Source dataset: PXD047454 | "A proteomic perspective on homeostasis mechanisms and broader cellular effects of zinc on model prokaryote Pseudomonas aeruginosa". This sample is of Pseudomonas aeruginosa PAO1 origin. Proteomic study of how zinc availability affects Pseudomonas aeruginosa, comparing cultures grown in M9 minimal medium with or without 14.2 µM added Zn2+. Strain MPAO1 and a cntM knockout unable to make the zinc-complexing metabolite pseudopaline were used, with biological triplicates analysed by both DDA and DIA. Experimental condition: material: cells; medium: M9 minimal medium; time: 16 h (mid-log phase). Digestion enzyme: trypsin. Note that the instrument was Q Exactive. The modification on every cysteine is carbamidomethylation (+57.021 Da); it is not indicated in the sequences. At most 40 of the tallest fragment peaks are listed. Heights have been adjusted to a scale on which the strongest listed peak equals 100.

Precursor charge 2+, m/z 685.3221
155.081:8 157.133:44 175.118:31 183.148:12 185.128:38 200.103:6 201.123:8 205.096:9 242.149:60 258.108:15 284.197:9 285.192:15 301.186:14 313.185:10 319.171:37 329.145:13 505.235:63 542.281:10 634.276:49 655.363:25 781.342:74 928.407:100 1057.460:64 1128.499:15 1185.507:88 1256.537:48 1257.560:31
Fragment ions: a2 157.133, y1 175.118, b2 185.128, int(AGA) 200.103, b3 242.149, int(GAE) 258.108, a4 285.192, b4 313.185, y3 319.171, int(AGAE) 329.145, y5 505.235, y6 634.276, y7 781.342, y8 928.407, y9 1057.460, y10 1128.499, y11 1185.507, y12 1256.537
Call: IAGAEFFEGEGSR (99%)
Modified residues: none; Elemental formula: C60H88N16O21; Calculated monoisotopic mass: 1368.6310 Da; Backbone bonds with an ion: 10 of 12; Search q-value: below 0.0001; From protein: Outer membrane assembly lipoprotein YfiO (PA5441, Q9HTC5); Residues: 138-150; Taxon: Pseudomonas aeruginosa; Observed mass: 1368.630 Da; Residues the ladder does not order: G9-E10, G11-S12